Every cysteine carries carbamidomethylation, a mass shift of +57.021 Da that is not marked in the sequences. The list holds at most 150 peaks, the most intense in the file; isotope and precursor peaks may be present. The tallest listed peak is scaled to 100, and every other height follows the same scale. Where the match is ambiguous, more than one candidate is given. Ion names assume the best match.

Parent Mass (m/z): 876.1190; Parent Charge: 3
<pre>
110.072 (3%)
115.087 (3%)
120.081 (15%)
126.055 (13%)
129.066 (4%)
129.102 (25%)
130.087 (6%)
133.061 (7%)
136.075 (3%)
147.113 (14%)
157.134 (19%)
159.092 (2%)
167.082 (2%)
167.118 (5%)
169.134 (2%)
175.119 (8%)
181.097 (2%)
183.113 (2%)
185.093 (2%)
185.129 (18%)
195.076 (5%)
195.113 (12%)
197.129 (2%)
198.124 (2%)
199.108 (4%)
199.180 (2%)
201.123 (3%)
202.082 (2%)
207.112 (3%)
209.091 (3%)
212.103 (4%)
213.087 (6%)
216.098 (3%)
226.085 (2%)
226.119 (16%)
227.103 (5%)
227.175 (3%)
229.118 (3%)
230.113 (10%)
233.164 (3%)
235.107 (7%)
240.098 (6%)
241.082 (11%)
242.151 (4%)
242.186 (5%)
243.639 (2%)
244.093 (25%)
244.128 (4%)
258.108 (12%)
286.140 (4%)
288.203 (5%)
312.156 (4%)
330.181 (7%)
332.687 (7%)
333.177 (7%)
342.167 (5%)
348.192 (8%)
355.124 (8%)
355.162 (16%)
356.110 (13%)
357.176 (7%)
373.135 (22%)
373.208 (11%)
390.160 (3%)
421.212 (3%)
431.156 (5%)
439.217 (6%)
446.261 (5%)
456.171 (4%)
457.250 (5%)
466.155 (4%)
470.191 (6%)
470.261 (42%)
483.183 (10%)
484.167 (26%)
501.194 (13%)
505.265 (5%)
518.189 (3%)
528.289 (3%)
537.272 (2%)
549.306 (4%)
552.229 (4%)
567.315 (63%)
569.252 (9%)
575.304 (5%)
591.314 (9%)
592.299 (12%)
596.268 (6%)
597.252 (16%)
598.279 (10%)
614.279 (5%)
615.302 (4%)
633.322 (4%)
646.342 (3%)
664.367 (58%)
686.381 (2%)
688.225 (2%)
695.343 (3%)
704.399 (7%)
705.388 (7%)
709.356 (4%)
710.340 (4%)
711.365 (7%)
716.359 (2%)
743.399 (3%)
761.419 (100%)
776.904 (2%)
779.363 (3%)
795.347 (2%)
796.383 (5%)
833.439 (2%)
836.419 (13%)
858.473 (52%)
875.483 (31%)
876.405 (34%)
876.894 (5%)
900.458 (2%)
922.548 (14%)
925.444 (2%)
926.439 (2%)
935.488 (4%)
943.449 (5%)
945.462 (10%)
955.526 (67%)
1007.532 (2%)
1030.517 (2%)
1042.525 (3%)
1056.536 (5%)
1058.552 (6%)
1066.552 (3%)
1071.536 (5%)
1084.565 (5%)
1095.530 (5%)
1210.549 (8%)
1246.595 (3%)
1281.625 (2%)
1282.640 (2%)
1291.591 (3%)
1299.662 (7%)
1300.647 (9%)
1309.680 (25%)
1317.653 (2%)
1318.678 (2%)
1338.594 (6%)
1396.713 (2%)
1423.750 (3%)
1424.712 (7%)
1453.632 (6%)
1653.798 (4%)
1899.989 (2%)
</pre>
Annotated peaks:
ion	m/z
immonium F	120.081
y1-H2O	129.102
y1-NH3	130.087
y1	147.113
int(PP-CO)	167.118
int(IS-H2O)	183.113
int(DP-CO)	185.093
int(PP)	195.113
int(PQ-CO)	198.124
int(EP-CO)	199.108
int(II-CO)	199.180
int(IS)	201.123
int(SF-CO)	207.112
int(EP-H2O)	209.091
int(DP)	213.087
int(DQ-CO)	216.098
int(PQ)	226.119
int(EP)	227.103
int(II)	227.175
a2	230.113
int(SF)	235.107
b2-H2O	240.098
b2-NH3	241.082
int(QI)	242.151
int(IK)	242.186
int(DQ)	244.093
int(KD)	244.128
b2	258.108
int(ISF-H2O)	330.181
y6++	332.687
int(ISF)	348.192
b3-H2O	355.124
int(PQE)	355.162
b3-NH3	356.110
int(DQI)	357.176
b3	373.135
y3	373.208
int(DPQE)	470.191
y4	470.261
b4-H2O	483.183
b4-NH3	484.167
b4	501.194
y5-H2O	549.306
y5	567.315
b5-H2O	596.268
b5-NH3	597.252
b5	614.279
y12-H2O++	646.342
y6	664.367
b6-H2O	709.356
b6-NH3	710.340
y7	761.419
y14++	776.904
b7-H2O	796.383
y15++	833.439
b14++	836.419
y8	858.473
b8-H2O	943.449
y9	955.526
b18++	1030.517
b9-H2O	1056.536
y10-H2O	1066.552
y10	1084.565
b11-H2O	1299.662
b11-NH3	1300.647
y12	1309.680
b12-H2O	1396.713
y13	1424.712
y17	1899.989
First choice: QEDQIISFIKDPQEPPPPPPPEK - firm, 99%
Modified residues: none | Chemical formula: C120H184N28O38 | Calculated monoisotopic mass: 2625.3326 Da | Share of listed intensity explained: 67% | Bond coverage: 18 of 22 | Residues whose order the peaks leave open: Q1-E2, S7-F8, P12-Q13, P21-E22

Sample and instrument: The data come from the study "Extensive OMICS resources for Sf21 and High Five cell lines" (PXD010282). Organisms in this study: Spodoptera frugiperda and Trichoplusia ni. Recorded for this sample: strain: Sf21; material: cells; extract: tryptic peptides, high pH reversed-phase prefractionated; method: MaxQuant Andromeda peak list, HCD FTMS. Peptides were generated by digestion with trypsin. These are deconvoluted peaks, so an ion of higher charge, the precursor included, can appear at its 1+ m/z.